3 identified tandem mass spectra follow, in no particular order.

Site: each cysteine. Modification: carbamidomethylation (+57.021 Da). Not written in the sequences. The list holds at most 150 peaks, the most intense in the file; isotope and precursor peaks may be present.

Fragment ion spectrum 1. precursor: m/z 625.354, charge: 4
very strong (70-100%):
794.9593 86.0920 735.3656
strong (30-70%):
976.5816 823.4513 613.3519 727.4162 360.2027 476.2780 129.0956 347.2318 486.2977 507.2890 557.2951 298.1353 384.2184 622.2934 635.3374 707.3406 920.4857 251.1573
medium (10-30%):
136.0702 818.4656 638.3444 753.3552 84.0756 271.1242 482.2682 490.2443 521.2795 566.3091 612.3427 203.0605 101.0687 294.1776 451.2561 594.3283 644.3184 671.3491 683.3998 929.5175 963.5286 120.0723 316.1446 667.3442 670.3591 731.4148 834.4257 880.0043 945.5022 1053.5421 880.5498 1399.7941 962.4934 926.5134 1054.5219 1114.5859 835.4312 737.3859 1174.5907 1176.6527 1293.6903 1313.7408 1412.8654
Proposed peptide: VGNLTVVGKEPESILQVLSQMEK
ID confidence: 0.90
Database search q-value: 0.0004
Measured neutral mass: 2497.387 Da
Stretches of unproven order: V1-N3, T5-V7, G8-E12, S13-L15, S19-K23
Assignments: y5+ at 622.2934, y6+ +L at 735.3656, y7+ +V at 834.4257, y8+ +Q at 962.4934, y11++ +SIL at 638.3444, y20++ at 1114.5859, b4+ at 384.2184, b7+ +TVV at 683.3998, b12++ at 612.3427, b13-NH3+ at 1293.6903, imm. Q at 101.0687, y7+ isotope at 835.4312

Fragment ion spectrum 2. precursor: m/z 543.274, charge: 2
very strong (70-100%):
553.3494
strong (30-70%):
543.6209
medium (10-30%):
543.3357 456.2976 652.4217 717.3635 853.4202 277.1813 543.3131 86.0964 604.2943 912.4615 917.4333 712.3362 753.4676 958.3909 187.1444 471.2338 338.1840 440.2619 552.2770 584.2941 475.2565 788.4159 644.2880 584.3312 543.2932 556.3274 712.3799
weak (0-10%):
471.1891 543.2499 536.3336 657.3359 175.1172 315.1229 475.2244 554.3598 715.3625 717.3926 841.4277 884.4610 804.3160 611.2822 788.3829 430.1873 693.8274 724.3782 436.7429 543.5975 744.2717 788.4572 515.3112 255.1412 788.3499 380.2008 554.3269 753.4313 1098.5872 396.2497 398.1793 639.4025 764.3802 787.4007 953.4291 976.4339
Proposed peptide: DFVLSWYR
ID confidence: 0.90
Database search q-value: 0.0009
Measured neutral mass: 1084.533 Da
Stretches of unproven order: D1-V3, S5-W6
Assignments: y1+ +R at 175.1172, y2+ +Y at 338.1840, y4+ +SW at 611.2822, y5+ +L at 724.3782, b4+ at 475.2565, imm. L/I at 86.0964

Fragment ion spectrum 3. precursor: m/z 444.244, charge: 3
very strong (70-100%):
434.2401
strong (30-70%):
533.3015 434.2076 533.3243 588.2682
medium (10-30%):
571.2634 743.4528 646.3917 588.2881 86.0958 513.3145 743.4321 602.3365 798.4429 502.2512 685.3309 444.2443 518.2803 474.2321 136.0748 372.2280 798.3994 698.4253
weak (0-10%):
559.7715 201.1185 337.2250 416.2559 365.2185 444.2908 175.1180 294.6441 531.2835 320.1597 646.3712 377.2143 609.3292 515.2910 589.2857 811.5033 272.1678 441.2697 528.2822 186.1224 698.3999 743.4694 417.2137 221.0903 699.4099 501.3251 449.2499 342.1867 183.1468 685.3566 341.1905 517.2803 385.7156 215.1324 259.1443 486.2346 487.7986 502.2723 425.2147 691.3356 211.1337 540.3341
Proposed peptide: YGVNPGPIVGTTR
ID confidence: 0.99
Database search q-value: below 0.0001
Measured neutral mass: 1329.710 Da
Stretches of unproven order: Y1-G2, P5-G6
Assignments: y1+ +R at 175.1180, y3+ +TT at 377.2143, y4+ +G at 434.2401, y5+ +V at 533.3015, y6+ +I at 646.3917, y7+ +P at 743.4321, y7++ at 372.2280, b2+ +YG at 221.0903, b3+ +V at 320.1597, b4+ +N at 434.2076, b6+ +PG at 588.2682, b7+ +P at 685.3309, b8+ +I at 798.3994, y2-NH3+ at 259.1443, y4-NH3+ at 417.2137, y5-H2O+ at 515.2910, p+++ at 444.2443, internal-PGPI at 365.2185, imm. L/I at 86.0958, imm. Y at 136.0748

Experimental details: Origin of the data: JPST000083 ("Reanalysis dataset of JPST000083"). The biological material was derived from Homo sapiens. Peptides were generated by digestion with trypsin. Spectra from TripleTOF 5600.